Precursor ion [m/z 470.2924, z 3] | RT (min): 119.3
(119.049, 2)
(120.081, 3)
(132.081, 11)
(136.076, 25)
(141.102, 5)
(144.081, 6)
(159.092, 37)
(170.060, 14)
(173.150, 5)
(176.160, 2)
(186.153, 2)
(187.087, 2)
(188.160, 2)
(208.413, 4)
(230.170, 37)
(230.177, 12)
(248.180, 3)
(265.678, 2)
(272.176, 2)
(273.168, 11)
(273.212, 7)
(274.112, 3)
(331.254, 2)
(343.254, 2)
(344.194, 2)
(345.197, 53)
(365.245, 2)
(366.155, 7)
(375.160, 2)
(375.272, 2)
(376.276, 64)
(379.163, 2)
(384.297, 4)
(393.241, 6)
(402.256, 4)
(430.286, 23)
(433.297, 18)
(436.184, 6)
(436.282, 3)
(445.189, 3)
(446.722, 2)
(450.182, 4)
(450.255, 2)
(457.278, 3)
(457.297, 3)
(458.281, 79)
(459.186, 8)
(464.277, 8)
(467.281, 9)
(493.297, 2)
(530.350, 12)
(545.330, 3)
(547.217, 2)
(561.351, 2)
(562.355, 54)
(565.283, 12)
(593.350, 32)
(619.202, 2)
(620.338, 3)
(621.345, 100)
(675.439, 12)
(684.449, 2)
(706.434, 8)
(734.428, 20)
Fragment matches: 376.276 y1 | 562.355 y2 | 675.439 y3 | 345.197 b1 | 458.281 b2 | 621.345 b3 | 734.428 b4 | 545.330 y2-NH3 | 273.168 y2-NH3 2+ | 430.286 a2 | 593.350 a3 | 706.434 a4 | 136.076 imm(Y) | 159.092 imm(W) | 230.170 intact tag
Putative peptide: (+229.16)-DLYILWK(+229.16) [almost certain, 99%]
Mods: a TMT 6/10/11-plex tag on the N-terminus and a TMT 6/10/11-plex tag on K7
Elemental formula: C64[13C]8H111N11[15N]2O15
Monoisotopic mass: 1407.8532 Da
Backbone bonds with an ion: 6 of 6
Organism: Homo sapiens

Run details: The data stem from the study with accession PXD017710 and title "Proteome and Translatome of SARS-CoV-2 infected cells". The sample material stems from Homo sapiens. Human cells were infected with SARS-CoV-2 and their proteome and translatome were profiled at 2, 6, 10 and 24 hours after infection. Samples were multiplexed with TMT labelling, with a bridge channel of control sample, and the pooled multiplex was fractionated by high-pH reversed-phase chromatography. The sample: run type: fraction series; material: cells; fraction: 7. The protein sample was treated with trypsin for digestion. Measured on Q Exactive HF (HCD).